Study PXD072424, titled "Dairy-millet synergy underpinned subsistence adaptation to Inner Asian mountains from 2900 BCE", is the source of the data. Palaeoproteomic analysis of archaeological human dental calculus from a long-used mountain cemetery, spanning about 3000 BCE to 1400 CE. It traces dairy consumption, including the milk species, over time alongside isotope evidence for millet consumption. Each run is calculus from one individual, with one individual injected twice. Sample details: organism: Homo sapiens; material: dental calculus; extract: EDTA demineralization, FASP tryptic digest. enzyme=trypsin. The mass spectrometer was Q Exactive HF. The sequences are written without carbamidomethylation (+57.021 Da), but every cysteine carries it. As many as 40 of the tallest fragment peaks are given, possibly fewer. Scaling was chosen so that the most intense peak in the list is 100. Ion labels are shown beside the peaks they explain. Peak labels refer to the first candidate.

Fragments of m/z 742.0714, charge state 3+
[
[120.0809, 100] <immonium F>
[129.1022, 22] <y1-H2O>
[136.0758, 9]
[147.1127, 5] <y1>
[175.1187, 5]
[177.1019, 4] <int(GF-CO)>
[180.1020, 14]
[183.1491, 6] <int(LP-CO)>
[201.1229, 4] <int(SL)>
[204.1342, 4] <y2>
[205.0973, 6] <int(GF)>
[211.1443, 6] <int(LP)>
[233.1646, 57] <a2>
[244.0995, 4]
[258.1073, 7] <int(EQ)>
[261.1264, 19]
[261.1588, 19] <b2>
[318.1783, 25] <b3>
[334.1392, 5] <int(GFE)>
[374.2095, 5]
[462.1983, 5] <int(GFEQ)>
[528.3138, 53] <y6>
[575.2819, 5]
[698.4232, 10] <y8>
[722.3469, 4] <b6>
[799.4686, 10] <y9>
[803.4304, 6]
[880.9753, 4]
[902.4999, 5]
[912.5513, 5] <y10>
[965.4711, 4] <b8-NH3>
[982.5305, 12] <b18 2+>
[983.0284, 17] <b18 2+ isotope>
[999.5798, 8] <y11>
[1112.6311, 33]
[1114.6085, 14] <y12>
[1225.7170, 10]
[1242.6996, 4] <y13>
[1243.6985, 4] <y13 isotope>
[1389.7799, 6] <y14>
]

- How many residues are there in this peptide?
  Length: 21 residues.

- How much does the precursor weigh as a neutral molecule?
  2223.192 Da. Working: subtract the proton mass 1.00728 from the m/z, then multiply by 3.

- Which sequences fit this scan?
  FLGFEQIFKN(+0.98)SLTGLPIGGGK [99%]

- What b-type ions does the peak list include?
  b2, b3, b6 and b18.

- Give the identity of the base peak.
  The peak at m/z 120.0809 comes from immonium F, that is, the immonium ion of phenylalanine.

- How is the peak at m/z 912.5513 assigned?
  mz=912.5513; ion=y10; description=the last 10 residues (LTGLPIGGGK), charge 1+

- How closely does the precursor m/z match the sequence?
  Calc. m/z 742.0719, error -0.7 ppm.